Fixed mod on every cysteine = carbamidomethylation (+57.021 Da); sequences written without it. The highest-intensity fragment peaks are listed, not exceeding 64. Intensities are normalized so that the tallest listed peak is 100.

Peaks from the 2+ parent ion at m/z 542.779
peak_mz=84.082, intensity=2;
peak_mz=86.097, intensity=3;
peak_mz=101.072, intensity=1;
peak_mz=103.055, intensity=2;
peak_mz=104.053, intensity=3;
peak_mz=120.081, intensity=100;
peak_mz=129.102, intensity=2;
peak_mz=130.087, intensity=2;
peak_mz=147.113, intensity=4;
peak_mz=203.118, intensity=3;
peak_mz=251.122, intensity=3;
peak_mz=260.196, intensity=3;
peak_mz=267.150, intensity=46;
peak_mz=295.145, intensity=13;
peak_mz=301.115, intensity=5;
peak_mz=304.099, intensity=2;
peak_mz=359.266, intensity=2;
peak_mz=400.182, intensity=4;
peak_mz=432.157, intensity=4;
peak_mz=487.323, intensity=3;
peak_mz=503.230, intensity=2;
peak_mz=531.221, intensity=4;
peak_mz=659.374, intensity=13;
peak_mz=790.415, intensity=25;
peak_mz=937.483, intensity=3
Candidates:
#1 FFMGN[+0.9840]QVLK 90%
#2 FFMGNQ[+0.9840]VLK 5%
Same sequence; the site is what is uncertain.
Modified residues: deamidation on N5; Molecular formula: C51H77N11O13S; Share of listed intensity explained: 94%; Protein: X-ray repair cross-complementing protein 5 (XRCC5, P13010); Protein's organism: Homo sapiens
Identified fragments, assuming the first: 120.081: Imm-F, 267.150: a_2+, 790.415: y_7+, 295.145: b_2+, 659.374: y_6+, 301.115: GN[+0.9840]Q internal, 147.113: y_1+, 400.182: GN[+0.9840]QV internal, 432.157: MGN[+0.9840]Q internal, 260.196: y_2+, 104.053: Imm-M, 937.483: y_8+, 487.323: y_4+, 86.097: Imm-L/I, 84.082: Imm-K-NH3, 129.102: y_1-H2O+, 359.266: y_3+, 130.087: y_1-NH3+, 304.099: MGN[+0.9840] internal, 101.072: Imm-Q

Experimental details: Sample source (organism): Homo sapiens. Experimental condition: treatment: SP1 motif DNA; method: label-free. Proteins were cut into peptides with trypsin. Fragmentation used: HCD.